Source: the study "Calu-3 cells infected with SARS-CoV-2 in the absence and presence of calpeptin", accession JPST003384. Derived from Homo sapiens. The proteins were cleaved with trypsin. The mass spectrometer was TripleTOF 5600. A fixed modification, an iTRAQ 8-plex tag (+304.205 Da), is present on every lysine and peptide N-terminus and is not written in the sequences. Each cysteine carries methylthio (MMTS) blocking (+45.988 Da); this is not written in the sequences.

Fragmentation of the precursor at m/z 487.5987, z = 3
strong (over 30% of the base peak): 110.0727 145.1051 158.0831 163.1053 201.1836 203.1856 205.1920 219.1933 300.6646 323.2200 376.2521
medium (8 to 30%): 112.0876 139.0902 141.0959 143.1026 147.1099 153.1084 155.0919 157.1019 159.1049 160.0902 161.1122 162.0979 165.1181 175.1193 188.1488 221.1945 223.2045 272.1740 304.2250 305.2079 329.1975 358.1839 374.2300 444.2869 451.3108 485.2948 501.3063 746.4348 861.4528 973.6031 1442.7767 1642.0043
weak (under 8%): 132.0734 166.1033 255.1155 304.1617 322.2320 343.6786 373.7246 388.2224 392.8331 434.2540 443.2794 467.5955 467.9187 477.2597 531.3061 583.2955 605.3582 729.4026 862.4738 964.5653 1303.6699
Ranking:
- RGLDDDRGPR (confidence 90%)
Modifications: only the fixed ones
Share of listed intensity explained: 16%
Cleavages seen: 6 of 9
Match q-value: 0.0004
Residues whose order the peaks leave open: R1-D4
Marked peaks:
- imm. R-NH3, 112.0876
- y1, 175.1193
- y2, 272.1740
- y5++, 300.6646
- y3, 329.1975
- y6++, 358.1839
- b4++, 373.7246
- y4, 485.2948
- b2-NH3, 501.3063
- y5-NH3, 583.2955
- b4, 746.4348